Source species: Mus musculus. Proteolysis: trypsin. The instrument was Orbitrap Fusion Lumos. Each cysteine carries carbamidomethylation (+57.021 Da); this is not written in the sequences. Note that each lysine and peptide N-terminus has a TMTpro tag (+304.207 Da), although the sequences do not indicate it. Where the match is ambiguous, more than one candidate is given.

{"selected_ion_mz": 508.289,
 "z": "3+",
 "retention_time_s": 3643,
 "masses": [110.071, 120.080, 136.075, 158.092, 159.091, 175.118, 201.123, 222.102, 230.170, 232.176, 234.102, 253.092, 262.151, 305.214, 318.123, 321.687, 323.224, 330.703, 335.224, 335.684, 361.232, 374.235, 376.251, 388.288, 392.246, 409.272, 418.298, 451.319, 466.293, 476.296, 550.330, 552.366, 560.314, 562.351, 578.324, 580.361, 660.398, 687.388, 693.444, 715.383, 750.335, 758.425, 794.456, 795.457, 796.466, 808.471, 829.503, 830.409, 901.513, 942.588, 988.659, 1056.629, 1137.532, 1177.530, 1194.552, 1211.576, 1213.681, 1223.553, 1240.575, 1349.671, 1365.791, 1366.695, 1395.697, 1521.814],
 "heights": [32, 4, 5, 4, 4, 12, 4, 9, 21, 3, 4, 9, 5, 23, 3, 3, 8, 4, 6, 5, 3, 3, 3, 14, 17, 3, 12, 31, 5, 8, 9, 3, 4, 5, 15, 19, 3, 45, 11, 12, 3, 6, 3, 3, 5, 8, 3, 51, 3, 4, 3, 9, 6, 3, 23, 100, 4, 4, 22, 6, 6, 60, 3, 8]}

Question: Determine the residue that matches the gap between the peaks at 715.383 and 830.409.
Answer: The gap is 115.026, which matches aspartate (D), residue mass 115.027.

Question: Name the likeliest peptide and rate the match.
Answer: SWHDIEK [confident, 99%]

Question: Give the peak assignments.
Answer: b4 (830.409), a3 (687.388), imm H (110.071), y1 (451.319), whole tag (305.214), y2 (580.361), b1 (392.246), b2 (578.324), b3 (715.383), y3 (693.444), a2 (550.330), y4 (808.471), y2-18 (562.351), b2-18 (560.314), imm W (159.091)

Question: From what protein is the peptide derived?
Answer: Protein transport protein Sec23A (Sec23a, Q01405), residues 312 to 318 (not unique: other genes encoding it, 1).